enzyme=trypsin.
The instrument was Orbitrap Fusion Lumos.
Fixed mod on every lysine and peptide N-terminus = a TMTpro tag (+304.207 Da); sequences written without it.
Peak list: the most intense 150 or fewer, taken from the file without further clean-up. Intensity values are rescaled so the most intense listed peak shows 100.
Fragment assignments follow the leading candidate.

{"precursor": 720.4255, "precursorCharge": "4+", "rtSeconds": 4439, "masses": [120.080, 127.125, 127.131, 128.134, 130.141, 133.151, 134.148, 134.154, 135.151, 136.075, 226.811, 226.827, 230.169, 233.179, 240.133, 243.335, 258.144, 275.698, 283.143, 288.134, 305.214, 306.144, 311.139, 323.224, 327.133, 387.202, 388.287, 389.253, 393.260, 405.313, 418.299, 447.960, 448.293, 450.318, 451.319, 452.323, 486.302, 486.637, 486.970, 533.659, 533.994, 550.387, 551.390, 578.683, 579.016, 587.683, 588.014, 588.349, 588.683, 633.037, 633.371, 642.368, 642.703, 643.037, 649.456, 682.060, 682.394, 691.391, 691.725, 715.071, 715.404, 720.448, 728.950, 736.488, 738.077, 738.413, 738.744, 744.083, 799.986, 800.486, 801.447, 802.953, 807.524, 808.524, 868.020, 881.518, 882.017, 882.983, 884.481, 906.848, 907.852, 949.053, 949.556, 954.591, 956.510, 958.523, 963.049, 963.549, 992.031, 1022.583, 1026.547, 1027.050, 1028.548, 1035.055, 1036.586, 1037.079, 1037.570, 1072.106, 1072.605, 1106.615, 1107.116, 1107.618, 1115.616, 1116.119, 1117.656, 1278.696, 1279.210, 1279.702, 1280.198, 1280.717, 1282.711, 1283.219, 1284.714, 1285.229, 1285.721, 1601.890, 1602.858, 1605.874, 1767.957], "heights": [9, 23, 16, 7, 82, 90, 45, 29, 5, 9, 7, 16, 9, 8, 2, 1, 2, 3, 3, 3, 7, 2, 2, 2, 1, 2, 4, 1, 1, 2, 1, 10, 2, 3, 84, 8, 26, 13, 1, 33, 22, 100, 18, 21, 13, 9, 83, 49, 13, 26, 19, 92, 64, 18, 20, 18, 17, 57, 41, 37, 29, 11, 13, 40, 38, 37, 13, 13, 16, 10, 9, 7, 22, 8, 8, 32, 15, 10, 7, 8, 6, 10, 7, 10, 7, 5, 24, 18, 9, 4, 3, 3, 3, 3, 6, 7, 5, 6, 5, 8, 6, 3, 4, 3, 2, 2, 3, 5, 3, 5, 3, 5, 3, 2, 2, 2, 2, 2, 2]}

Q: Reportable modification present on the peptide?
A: None.

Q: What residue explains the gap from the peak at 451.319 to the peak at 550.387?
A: Taking the difference yields 99.068, in agreement with valine (V), residue mass 99.068.

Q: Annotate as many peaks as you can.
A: 550.387 -> y2 | 642.368 -> b9^3+ | 133.151 -> reporter | 451.319 -> y1 | 588.014 -> b8^3+ | 130.141 -> reporter | 642.703 -> b9^3+ M+1 | 691.391 -> b10^3+ | 588.349 -> b8^3+ M+1 | 134.148 -> reporter | 691.725 -> b10^3+ M+1 | 736.488 -> y4 | 715.071 -> b11^3+ | 533.659 -> b7^3+ | 881.518 -> b8^2+ | 715.404 -> b11^3+ M+1 | 134.154 -> reporter | 486.302 -> b5^3+ | 963.049 -> b9^2+ | 127.125 -> reporter | 533.994 -> b7^3+ M+1 | 807.524 -> y5 | 649.456 -> y3 | 643.037 -> b9^3+ M+2 | 963.549 -> b9^2+ M+1 | 551.390 -> y2 M+1 | 127.131 -> reporter | 799.986 -> b7^2+ | 882.017 -> b8^2+ M+1 | 486.637 -> b5^3+ M+1 | 744.083 -> b12^3+ | 728.950 -> b5^2+ | 588.683 -> b8^3+ M+2 | 447.960 -> b4^3+ | 954.591 -> y6 | 800.486 -> b7^2+ M+1 | 120.080 -> immonium F | 136.075 -> immonium Y | 452.323 -> y1 M+1 | 808.524 -> y5 M+1 | 1106.615 -> b12-H2O^2+ | 305.214 -> intact tag | 1037.079 -> b10^2+ M+1 | 128.134 -> reporter | 1036.586 -> b10^2+ | 1107.116 -> b12-H2O^2+ M+1 | 1072.106 -> b11^2+ | 135.151 -> reporter | 1072.605 -> b11^2+ M+1 | 1115.616 -> b12^2+ | 1116.119 -> b12^2+ M+1 | 275.698 -> y2^2+ | 1107.618 -> b12-H2O^2+ M+2 | 283.143 -> int(YF-CO) | 306.144 -> int(AAY) | 1117.656 -> y7 | 258.144 -> int(ASV) | 311.139 -> int(YF) | 240.133 -> int(ASV-H2O) | 448.293 -> b4^3+ M+1 | 486.970 -> b5^3+ M+2 | 327.133 -> int(YY)

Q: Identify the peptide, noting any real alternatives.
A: GKKDDAAYYFASVVK (confidence 99%)

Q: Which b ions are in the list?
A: b4, b5, b7, b8, b9, b10, b11 and b12.

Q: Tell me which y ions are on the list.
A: y1, y2, y3, y4, y5, y6 and y7.

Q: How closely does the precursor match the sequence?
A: theoretical_mz=720.4259; error=-0.6 ppm.